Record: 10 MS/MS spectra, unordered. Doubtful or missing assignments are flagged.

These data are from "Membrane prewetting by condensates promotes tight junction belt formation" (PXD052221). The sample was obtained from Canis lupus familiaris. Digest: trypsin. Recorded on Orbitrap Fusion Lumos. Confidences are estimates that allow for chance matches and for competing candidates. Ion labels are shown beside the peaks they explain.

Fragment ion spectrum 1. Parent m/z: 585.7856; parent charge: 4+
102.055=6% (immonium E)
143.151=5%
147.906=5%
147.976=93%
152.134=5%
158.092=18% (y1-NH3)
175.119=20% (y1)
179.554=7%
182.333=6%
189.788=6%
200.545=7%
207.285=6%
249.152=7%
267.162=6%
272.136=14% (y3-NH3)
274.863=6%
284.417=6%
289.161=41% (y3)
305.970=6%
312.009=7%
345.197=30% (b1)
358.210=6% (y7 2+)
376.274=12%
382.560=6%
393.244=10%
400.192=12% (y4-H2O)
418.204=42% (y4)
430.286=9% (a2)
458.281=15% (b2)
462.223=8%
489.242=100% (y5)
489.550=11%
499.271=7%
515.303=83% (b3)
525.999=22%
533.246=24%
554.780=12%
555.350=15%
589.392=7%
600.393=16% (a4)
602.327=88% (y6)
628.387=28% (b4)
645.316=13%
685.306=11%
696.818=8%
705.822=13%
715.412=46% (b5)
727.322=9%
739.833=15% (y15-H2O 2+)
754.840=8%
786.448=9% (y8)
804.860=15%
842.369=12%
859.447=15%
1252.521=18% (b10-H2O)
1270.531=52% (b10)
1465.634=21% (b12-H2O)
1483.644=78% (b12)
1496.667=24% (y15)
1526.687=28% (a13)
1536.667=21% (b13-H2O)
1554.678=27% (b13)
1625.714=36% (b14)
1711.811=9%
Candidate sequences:
#1 [+229.1629]-DLGLSESGEDVNAAILAEGGR and a calcium ion in place of two protons (+37.947 Da), position not fixed by the fragments: 0.90
Measured neutral mass: 2339.113 Da

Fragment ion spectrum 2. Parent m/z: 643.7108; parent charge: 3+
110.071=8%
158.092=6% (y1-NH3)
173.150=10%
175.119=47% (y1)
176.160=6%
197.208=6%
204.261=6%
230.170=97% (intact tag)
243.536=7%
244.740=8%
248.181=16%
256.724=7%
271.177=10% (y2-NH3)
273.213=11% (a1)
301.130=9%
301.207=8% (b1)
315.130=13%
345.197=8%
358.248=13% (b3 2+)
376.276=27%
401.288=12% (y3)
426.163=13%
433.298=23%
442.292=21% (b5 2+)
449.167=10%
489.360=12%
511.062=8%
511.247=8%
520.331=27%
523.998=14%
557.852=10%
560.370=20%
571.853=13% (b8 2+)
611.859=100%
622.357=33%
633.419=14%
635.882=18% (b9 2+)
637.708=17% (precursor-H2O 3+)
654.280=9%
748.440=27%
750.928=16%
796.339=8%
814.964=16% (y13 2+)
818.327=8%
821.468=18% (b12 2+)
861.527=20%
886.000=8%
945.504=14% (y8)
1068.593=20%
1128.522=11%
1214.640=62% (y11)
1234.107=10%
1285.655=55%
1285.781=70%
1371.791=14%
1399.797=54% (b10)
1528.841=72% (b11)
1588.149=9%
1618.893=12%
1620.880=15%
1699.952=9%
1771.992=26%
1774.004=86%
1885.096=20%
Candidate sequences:
#1 [+229.1629]-AGK[+229.1629]PATGTQEELLR: 0.99
Calculated monoisotopic mass: 1928.1097 Da
Measured neutral mass: 1928.111 Da

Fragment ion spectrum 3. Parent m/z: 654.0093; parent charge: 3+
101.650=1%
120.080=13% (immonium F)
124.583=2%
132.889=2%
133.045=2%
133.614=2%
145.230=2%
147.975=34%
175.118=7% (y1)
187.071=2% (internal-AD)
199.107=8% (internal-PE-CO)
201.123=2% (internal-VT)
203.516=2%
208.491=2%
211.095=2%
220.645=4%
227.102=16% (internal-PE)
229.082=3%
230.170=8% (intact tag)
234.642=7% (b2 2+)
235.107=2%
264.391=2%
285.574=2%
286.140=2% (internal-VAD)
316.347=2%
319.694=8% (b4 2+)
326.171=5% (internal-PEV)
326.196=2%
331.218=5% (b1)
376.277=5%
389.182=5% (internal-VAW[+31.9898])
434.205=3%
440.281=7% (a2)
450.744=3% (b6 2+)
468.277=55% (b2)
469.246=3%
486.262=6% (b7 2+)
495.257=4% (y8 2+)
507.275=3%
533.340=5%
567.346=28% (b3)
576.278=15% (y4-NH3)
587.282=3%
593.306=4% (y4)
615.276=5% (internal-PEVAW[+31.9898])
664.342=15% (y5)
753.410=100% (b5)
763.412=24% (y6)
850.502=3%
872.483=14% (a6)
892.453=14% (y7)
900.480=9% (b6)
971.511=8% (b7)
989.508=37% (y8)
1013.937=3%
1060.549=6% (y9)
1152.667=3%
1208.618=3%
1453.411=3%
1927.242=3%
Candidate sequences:
#1 [+229.1629]-THVADFAPEVAW[+31.9898]VTR: 0.85
#2 something unlisted: 0.15
Calculated monoisotopic mass: 1959.0053 Da
Measured neutral mass: 1959.006 Da

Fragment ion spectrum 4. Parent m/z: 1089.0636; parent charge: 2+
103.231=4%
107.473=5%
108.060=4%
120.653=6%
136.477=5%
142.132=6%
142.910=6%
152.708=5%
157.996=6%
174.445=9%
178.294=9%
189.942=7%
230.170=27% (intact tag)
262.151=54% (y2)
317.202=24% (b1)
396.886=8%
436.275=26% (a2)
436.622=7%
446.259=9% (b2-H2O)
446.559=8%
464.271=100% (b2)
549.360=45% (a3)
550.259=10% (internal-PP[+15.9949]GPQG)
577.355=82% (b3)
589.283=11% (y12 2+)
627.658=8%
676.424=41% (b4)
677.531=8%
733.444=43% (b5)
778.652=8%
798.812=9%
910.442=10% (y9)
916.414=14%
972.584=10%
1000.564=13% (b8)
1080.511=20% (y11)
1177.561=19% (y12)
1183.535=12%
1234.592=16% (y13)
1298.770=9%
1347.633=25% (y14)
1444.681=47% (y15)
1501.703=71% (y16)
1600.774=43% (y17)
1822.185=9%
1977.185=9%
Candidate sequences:
#1 [+229.1629]-SFIVGPP[+15.9949]GPP[+15.9949]GPQGPPGDSR: 0.65
#2 [+229.1629]-SFIVGPP[+15.9949]GPPGPQGPP[+15.9949]GDSR: 0.10
#3 something unlisted: 0.25
The site of the modification is ambiguous.
Measured neutral mass: 2176.113 Da

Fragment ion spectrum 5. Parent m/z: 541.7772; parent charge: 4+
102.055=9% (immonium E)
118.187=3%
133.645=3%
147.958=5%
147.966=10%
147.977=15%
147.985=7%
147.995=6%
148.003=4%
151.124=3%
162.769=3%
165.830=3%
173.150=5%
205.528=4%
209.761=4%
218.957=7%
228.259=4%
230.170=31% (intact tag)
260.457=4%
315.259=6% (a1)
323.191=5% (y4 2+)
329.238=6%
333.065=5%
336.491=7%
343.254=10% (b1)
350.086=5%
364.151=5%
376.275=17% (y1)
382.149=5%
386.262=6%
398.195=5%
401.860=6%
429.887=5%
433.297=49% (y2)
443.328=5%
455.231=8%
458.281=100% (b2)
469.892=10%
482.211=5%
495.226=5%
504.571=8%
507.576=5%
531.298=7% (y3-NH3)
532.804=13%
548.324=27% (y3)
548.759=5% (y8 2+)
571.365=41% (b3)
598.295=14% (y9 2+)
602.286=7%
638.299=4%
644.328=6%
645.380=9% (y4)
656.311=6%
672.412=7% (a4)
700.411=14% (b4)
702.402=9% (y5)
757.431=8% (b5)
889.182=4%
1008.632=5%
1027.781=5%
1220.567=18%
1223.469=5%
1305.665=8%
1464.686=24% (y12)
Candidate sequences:
#1 [+229.1629]-LDIEGPDVNIEGPDGK[+229.1629] plus a calcium ion in place of two protons (+37.947 Da), site not determined: 0.90
Measured neutral mass: 2163.080 Da

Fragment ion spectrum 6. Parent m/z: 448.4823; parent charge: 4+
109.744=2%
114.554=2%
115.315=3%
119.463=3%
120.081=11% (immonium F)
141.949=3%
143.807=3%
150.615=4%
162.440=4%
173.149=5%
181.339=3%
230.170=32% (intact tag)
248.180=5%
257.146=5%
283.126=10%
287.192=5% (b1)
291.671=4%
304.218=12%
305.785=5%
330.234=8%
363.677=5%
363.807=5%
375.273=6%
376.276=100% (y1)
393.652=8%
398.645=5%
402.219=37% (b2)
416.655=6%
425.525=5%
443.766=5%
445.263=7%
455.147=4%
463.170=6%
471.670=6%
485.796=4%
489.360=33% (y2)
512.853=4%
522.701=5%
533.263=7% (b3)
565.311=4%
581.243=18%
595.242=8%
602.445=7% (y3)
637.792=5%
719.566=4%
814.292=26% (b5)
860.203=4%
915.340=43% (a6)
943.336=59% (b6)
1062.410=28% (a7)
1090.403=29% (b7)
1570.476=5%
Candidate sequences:
#1 [+229.1629]-GDMENEFVLIK[+229.1629] + a calcium ion in place of two protons (+37.947 Da) (site open): 0.90
Measured neutral mass: 1789.900 Da

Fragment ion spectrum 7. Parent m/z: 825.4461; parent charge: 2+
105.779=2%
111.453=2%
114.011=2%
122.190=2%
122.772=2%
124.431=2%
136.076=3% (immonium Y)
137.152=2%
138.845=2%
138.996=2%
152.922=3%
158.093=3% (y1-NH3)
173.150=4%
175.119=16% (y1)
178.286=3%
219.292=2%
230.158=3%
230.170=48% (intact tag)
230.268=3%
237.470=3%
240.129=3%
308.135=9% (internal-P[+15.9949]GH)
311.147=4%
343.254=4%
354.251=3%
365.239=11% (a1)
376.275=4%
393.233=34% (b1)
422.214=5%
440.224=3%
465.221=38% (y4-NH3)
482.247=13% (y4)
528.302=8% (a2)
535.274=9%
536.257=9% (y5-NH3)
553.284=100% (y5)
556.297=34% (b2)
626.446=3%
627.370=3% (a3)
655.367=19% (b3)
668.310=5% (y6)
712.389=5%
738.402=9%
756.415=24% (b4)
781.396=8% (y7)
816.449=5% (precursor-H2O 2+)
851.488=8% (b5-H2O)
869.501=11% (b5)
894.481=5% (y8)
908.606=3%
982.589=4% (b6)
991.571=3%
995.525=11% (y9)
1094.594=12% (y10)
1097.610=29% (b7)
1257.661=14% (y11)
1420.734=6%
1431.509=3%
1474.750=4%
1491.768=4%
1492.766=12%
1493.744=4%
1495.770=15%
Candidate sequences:
#1 [+229.1629]-YYVTIIDAP[+15.9949]GHR: 0.40
#2 [+229.1629]-YYVTIIDAPGH[+15.9949]R: 0.35
#3 something unlisted: 0.25
The site of the modification is ambiguous.
Measured neutral mass: 1648.878 Da

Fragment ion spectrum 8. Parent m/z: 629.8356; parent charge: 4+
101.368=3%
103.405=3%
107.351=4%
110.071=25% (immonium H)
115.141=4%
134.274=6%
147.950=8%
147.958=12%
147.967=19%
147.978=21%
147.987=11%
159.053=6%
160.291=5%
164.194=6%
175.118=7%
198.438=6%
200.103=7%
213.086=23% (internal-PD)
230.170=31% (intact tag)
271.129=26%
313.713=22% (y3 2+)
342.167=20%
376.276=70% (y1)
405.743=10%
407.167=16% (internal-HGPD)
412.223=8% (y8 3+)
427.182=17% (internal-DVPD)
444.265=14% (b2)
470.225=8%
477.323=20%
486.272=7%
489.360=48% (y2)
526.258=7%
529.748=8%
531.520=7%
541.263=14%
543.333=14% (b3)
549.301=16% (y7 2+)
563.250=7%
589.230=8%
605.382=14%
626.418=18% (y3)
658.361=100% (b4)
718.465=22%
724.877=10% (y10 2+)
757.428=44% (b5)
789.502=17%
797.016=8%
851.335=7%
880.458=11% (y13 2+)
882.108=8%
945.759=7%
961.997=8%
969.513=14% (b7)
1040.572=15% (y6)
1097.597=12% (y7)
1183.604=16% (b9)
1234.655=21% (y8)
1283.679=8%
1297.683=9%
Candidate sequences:
#1 [+229.1629]-VDVDVPDVDVHGPDW[+15.9949]HLK[+229.1629]: 0.45
#2 [+229.1629]-VDVDVPDVDVHGP[+15.9949]DWHLK[+229.1629]: 0.30
#3 something unlisted: 0.25
The site of the modification is ambiguous.
Measured neutral mass: 2515.313 Da

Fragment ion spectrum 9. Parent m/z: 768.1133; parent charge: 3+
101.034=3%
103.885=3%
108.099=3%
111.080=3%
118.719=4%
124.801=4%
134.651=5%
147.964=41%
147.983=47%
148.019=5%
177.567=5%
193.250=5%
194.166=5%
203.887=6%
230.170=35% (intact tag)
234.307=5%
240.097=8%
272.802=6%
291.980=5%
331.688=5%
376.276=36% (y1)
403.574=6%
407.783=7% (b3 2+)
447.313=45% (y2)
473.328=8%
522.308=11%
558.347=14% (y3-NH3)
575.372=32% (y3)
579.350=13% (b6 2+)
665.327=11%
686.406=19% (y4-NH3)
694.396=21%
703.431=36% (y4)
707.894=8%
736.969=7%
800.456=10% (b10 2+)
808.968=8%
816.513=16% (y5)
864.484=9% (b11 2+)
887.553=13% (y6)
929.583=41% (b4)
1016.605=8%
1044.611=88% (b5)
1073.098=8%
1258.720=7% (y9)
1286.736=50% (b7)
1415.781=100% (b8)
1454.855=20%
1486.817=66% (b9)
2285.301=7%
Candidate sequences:
#1 [+229.1629]-NK[+229.1629]LN[+0.9840]DLEEALQQAK[+229.1629]: 0.95
Calculated monoisotopic mass: 2301.3149 Da
Measured neutral mass: 2301.318 Da

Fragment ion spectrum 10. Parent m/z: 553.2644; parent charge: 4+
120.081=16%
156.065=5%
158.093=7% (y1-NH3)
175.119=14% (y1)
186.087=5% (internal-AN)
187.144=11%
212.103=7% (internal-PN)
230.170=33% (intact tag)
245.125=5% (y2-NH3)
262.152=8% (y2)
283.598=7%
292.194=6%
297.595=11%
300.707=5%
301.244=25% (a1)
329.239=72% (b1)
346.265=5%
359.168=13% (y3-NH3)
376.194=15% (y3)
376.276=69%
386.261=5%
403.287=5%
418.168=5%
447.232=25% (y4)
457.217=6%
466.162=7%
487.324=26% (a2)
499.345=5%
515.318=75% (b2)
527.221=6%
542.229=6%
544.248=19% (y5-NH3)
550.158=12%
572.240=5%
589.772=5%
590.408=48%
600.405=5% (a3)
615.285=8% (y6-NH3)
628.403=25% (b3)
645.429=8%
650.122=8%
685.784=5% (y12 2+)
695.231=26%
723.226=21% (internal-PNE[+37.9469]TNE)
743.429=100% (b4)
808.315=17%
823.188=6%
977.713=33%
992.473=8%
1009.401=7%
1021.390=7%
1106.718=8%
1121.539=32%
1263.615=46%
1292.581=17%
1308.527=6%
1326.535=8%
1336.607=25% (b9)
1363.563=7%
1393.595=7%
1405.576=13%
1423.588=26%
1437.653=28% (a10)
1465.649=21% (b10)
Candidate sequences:
#1 [+229.1629]-VWLDPNETNEIANANSR + a calcium ion in place of two protons (+37.947 Da) (site open): 0.90
Measured neutral mass: 2209.028 Da